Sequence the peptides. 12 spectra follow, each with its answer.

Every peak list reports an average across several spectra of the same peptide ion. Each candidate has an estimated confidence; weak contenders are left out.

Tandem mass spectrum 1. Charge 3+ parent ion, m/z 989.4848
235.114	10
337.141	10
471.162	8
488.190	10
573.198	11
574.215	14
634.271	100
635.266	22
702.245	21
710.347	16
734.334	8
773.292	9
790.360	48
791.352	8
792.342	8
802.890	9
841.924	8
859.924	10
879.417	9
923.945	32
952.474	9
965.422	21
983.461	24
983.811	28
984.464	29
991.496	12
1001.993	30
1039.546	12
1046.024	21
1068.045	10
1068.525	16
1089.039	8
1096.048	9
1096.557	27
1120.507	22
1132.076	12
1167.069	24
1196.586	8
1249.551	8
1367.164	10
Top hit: HPSVGAFVTHAGWASVLEGVSSGVPMAC(+57.02)R
How sure: fairly high
Mods: carbamidomethylation on C28; Share of listed intensity explained: 54%; Cleavages seen: 8 of 28; From protein: Anthocyanidin 3-O-glucosyltransferase (BZ1, P16165)
Ions assigned:
634.271: y5
790.360: y7
1120.507: y11
1249.551: y12
235.114: b2
802.890: b16++
923.945: b18++
952.474: b19++
1001.993: b20++
1089.039: b22++
1167.069: b24++
983.461: precursor-H2O+++
983.811: precursor-NH3+++
635.266: y5 iso1
791.352: y7 iso1

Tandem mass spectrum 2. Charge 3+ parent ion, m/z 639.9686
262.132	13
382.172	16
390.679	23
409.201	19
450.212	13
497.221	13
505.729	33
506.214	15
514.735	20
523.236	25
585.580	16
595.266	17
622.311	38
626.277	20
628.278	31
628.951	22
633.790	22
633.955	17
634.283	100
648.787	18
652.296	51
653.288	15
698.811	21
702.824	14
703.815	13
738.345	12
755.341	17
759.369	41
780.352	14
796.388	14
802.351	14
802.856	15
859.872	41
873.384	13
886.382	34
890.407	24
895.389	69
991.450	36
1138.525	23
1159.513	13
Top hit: KADEAHQFTMHVNFDK
How sure: high
Mods: none; Share of listed intensity explained: 75%; Cleavages seen: 12 of 15
Ions assigned:
262.132: y2
409.201: y3
622.311: y5
759.369: y6
890.407: y7
991.450: y8
1138.525: y9
633.790: y10++
802.351: y13++
859.872: y14++
895.389: y15++
652.296: b6
780.352: b7
390.679: b7++
514.735: b9++
1159.513: b10
648.787: b11++
755.341: b13++
886.382: b15++
506.214: y4-NH3
873.384: y7-NH3
505.729: b9-H2O++
633.955: precursor-H2O+++
634.283: precursor-NH3+++
653.288: b6 iso1
802.856: y13++ iso1

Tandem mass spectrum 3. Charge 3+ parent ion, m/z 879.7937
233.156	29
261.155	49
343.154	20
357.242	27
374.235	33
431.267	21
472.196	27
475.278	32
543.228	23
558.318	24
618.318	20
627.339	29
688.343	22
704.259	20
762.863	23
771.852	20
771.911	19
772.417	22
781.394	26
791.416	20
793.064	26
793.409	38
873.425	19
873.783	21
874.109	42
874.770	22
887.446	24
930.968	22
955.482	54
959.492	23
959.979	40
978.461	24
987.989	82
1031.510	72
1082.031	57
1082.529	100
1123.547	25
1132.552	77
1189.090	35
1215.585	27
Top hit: LFLTTSGGSGSSVGLNSGLQRPTC(+57.02)LK
How sure: fairly high
Mods: carbamidomethylation on C24; Share of listed intensity explained: 68%; Cleavages seen: 10 of 25
Ions assigned:
618.318: y5
771.911: y14++
887.446: y17++
930.968: y18++
959.492: y19++
987.989: y20++
1031.510: y21++
1082.031: y22++
1132.552: y23++
1189.090: y24++
793.064: y24+++
261.155: b2
374.235: b3
475.278: b4
1123.547: y23-H2O++
558.318: b5-H2O
233.156: a2
873.783: precursor-H2O+++
874.109: precursor-NH3+++
772.417: y14++ iso1
793.409: y24+++ iso1
959.979: y19++ iso1
1082.529: y22++ iso1

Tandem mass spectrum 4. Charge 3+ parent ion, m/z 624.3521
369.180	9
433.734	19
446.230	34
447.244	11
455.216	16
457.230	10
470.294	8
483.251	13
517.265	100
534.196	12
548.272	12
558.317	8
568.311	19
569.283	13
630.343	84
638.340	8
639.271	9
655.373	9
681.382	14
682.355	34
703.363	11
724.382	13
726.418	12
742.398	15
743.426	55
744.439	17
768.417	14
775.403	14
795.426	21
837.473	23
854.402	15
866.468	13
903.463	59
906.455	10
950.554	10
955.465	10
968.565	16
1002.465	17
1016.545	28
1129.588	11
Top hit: GVLISNASIIC(+57.02)LIAGVDR
How sure: high
Mods: carbamidomethylation on C11; Share of listed intensity explained: 60%; Cleavages seen: 9 of 17
Ions assigned:
446.230: y4
517.265: y5
630.343: y6
743.426: y7
903.463: y8
1016.545: y9
470.294: b5
655.373: b7
742.398: b8
968.565: b10
726.418: y7-NH3
638.340: b7-NH3
724.382: b8-H2O
837.473: b9-H2O
950.554: b10-H2O
744.439: y7 iso1

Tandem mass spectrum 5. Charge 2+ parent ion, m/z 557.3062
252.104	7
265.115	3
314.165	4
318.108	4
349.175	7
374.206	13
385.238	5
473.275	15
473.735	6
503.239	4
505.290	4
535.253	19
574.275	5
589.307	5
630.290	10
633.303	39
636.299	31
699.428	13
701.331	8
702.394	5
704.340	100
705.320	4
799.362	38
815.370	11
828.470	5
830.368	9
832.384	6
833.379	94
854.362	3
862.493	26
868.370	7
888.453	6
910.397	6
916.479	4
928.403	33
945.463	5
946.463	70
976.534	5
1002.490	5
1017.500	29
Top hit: HNPFLLSASK
How sure: fairly high
Mods: none; Share of listed intensity explained: 8%; Cleavages seen: 3 of 9
Ions assigned:
505.290: y5
862.493: y8
976.534: y9
252.104: b2
374.206: y4-H2O

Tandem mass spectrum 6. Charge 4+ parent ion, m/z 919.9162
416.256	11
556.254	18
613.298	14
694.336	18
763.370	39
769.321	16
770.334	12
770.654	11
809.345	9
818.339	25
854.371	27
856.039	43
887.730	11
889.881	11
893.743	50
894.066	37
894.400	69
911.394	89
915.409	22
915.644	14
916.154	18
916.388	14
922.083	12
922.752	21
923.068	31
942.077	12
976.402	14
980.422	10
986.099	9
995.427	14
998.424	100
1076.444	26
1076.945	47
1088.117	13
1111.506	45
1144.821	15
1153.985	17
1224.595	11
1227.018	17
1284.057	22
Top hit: KQEEPC(+57.02)PHDDWVSAVDGSNPGFILSGC(+57.02)YDGLAR
How sure: fairly high
Mods: carbamidomethylation on C6 and carbamidomethylation on C27; Share of listed intensity explained: 75%; Cleavages seen: 10 of 32
Ions assigned:
416.256: y4
694.336: y6
854.371: y7
911.394: y8
998.424: y9
1111.506: y10
556.254: y10++
1224.595: y11
763.370: y14++
889.881: b15++
1076.444: b19++
769.321: b21+++
1227.018: b22++
818.339: b22+++
856.039: b23+++
893.743: b24+++
922.752: b25+++
980.422: y9-H2O
915.409: precursor-H2O++++
915.644: precursor-NH3++++
894.066: b24+++ iso1
894.400: b24+++ iso2
1076.945: b19++ iso1

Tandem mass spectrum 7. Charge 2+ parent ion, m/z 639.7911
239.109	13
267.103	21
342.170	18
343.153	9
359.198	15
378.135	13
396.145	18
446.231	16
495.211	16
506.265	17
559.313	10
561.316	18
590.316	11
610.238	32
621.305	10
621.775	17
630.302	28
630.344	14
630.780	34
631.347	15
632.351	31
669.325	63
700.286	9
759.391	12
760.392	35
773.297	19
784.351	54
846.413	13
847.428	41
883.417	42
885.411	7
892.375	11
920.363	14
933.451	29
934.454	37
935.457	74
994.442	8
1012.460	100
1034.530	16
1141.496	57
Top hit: HEEVDYFPSR
How sure: high
Mods: none; Share of listed intensity explained: 55%; Cleavages seen: 7 of 9; From protein: Catalase isozyme 2 (CAT2, P12365)
Ions assigned:
359.198: y3
506.265: y4
669.325: y5
784.351: y6
883.417: y7
1012.460: y8
1141.496: y9
267.103: b2
396.145: b3
495.211: b4
610.238: b5
773.297: b6
920.363: b7
342.170: y3-NH3
994.442: y8-H2O
378.135: b3-H2O
239.109: a2
892.375: a7
630.780: precursor-H2O++

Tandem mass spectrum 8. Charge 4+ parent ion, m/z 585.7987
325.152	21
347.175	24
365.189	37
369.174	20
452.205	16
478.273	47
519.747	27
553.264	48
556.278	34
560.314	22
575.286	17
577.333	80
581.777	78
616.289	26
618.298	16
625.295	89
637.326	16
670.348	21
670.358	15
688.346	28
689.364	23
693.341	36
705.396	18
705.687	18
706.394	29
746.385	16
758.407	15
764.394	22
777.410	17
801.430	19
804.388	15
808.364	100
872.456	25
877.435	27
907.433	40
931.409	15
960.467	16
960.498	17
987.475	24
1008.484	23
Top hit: INHLVQN(+0.98)GTLSGPTVDHSFFR
How sure: fairly high
Mods: deamidation on N7; Share of listed intensity explained: 64%; Cleavages seen: 13 of 20
Ions assigned:
556.278: y4
693.341: y5
347.175: y5++
808.364: y6
907.433: y7
1008.484: y8
553.264: y9++
369.174: y9+++
581.777: y10++
625.295: y11++
365.189: b3
478.273: b4
577.333: b5
705.396: b6
877.435: b8
616.289: y11-H2O++
560.314: b5-NH3
960.498: b9-H2O

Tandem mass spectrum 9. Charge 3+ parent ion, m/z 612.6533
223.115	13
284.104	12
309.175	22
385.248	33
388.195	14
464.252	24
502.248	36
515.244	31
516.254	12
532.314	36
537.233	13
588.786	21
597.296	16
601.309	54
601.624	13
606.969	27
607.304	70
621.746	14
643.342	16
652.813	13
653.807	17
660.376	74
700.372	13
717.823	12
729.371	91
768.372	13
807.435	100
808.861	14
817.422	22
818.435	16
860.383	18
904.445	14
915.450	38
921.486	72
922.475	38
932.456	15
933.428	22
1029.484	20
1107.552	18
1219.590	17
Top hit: HGIHGVQWNFQFPIR
How sure: high
Mods: none; Share of listed intensity explained: 68%; Cleavages seen: 9 of 14
Ions assigned:
385.248: y3
532.314: y4
660.376: y5
807.435: y6
921.486: y7
1107.552: y8
223.115: b4++
502.248: b5
601.309: b6
729.371: b7
915.450: b8
1029.484: b9
515.244: b9++
588.786: b10++
652.813: b11++
643.342: y5-NH3
904.445: y7-NH3
717.823: b12-NH3++
606.969: precursor-NH3+++
537.233: int(NFQF)
922.475: y7 iso1

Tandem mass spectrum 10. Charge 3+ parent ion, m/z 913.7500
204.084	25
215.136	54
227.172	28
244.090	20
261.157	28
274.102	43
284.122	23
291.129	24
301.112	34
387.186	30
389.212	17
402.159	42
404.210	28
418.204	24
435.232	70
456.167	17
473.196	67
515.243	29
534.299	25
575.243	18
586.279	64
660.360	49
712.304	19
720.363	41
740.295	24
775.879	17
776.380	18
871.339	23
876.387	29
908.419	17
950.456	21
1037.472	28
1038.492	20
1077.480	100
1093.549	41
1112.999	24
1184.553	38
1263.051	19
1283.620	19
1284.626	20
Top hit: ITGDQAPGETW(+15.99)HM(+15.99)VFSTEGEVPYR
How sure: fairly high
Mods: oxidation on W11 and oxidation on M13; Share of listed intensity explained: 64%; Cleavages seen: 11 of 23
Ions assigned:
435.232: y3
534.299: y4
720.363: y6
950.456: y8
1037.472: y9
1184.553: y10
1283.620: y11
1077.480: y18++
1112.999: y19++
1263.051: y22++
215.136: b2
387.186: b4
515.243: b5
586.279: b6
418.204: y3-NH3
876.387: y14-H2O++
244.090: int(DQ)
274.102: int(TGD)
284.122: int(PGE)
301.112: int(GDQ)
402.159: int(TGDQ)
1038.492: y9 iso1
1284.626: y11 iso1

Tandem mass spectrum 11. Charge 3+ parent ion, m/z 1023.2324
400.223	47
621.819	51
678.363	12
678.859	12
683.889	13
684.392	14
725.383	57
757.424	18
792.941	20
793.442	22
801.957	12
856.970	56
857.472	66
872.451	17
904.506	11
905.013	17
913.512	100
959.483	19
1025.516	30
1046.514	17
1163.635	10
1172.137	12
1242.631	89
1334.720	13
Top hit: KLPLTLQESLTAAFAQIPVSSFPEVPAGR
How sure: fairly high
Mods: none; Share of listed intensity explained: 93%; Cleavages seen: 10 of 28
Ions assigned:
400.223: y4
725.383: y7
872.451: y8
959.483: y9
1046.514: y10
1242.631: y12
621.819: y12++
678.363: y13++
683.889: b13++
757.424: b14++
792.941: b15++
856.970: b16++
913.512: b17++
1172.137: b22++
1334.720: b25++
904.506: b17-H2O++
678.859: y13++ iso1
684.392: b13++ iso1
793.442: b15++ iso1
857.472: b16++ iso1
905.013: b17-H2O++ iso1

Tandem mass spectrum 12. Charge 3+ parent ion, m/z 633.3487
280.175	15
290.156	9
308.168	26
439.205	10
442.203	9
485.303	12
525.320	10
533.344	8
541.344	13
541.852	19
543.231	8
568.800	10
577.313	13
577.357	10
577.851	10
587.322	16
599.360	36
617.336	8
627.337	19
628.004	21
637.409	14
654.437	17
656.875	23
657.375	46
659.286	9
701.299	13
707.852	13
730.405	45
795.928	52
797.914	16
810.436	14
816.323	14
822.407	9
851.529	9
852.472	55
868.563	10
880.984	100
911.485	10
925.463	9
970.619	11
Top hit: HGIMFN(+0.98)DITTLLLRPR
How sure: high
Mods: deamidation on N6; Share of listed intensity explained: 67%; Cleavages seen: 11 of 15
Ions assigned:
541.344: y4
654.437: y5
868.563: y7
485.303: y8++
541.852: y9++
599.360: y10++
656.875: y11++
730.405: y12++
795.928: y13++
852.472: y14++
880.984: y15++
308.168: b3
439.205: b4
701.299: b6
816.323: b7
637.409: y5-NH3
851.529: y7-NH3
533.344: y9-NH3++
290.156: b3-H2O
280.175: a3
627.337: precursor-H2O+++

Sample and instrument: The specimen is from Zea mays. Ion dissociation was performed by CID.